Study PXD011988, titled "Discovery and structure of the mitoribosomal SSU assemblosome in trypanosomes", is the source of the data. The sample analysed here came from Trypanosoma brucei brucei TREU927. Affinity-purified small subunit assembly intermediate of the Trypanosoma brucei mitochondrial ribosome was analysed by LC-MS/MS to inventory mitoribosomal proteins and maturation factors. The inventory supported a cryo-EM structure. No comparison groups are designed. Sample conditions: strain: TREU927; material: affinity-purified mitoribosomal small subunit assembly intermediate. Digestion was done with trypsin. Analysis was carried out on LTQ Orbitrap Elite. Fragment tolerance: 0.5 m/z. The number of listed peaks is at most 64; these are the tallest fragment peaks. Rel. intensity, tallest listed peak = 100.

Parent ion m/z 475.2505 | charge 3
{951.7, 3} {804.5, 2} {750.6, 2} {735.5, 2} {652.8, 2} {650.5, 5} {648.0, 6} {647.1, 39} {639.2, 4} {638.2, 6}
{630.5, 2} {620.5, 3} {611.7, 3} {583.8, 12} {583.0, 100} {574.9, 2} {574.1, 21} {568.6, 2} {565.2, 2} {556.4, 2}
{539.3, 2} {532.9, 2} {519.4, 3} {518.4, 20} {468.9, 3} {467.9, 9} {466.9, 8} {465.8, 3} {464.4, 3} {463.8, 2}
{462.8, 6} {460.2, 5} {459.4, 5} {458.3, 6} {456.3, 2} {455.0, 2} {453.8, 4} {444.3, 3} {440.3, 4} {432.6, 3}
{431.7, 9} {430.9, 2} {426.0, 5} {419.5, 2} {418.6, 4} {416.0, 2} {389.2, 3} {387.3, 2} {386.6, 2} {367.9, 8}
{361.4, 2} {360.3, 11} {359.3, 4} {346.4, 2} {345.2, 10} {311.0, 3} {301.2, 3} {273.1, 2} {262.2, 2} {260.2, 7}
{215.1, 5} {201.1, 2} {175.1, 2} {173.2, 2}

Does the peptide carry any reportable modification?
Nope.

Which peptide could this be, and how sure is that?
MKETAENFLGRK - 99%

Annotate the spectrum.
583.0  y10(2+)
647.1  y11(2+)
574.1  y10-H2O(2+)
518.4  y9(2+)
360.3  y3
431.7  y11(3+)
467.9  y8(2+)
367.9  y6(2+)
260.2  b2
389.2  b3
620.5  y5
456.3  y4-NH3
361.4  y3 iso1

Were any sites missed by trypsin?
Missed cleavage count: 2; located after K2 and R11.

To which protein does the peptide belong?
Heat shock 70 kDa protein, mitochondrial, putative (Tb06.4F7.750, Q585X3), residues 148 to 159.